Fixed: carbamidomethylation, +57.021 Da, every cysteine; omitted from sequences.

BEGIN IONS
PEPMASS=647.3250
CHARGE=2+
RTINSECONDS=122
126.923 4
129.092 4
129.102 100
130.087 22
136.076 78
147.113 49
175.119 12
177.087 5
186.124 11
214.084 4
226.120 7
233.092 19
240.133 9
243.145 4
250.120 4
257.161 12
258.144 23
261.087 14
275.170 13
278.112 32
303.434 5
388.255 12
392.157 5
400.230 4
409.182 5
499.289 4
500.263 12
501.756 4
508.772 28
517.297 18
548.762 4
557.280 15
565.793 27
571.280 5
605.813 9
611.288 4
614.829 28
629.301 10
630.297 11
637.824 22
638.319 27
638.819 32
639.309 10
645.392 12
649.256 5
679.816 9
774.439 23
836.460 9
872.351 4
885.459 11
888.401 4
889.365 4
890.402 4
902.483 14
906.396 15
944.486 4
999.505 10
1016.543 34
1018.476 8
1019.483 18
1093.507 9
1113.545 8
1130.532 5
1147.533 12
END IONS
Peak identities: 147.11 (y1 +K), 275.17 (y2 +Q), 388.26 (y3 +L), 517.30 (y4 +E), 645.39 (y5 +K), 774.44 (y6 +E), 902.48 (y7 +Q), 1016.54 (y8 +N), 508.77 (y8^2), 565.79 (y9^2 +N), 278.11 (b2 +YN), 392.16 (b3 +N), 649.26 (b5 +QE), 906.40 (b7 +KE), 1019.48 (b8 +L), 1147.53 (b9 +Q), 129.10 (y1-H2O), 130.09 (y1-NH3), 257.16 (y2-H2O), 258.14 (y2-NH3), 499.29 (y4-H2O), 885.46 (y7-NH3), 999.51 (y8-NH3), 1113.55 (y9-NH3), 557.28 (y9-NH3^2), 261.09 (b2-NH3), 889.37 (b7-NH3), 250.12 (a2), 638.32 (parent-H2O^2), 638.82 (parent-NH3^2), 136.08 (immonium Y)
First choice: YNNQEKELQK
Estimated confidence: very strong, 99%
Elemental formula: C55H88N16O20

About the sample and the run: The protease used was trypsin. The fragmentation method was HCD.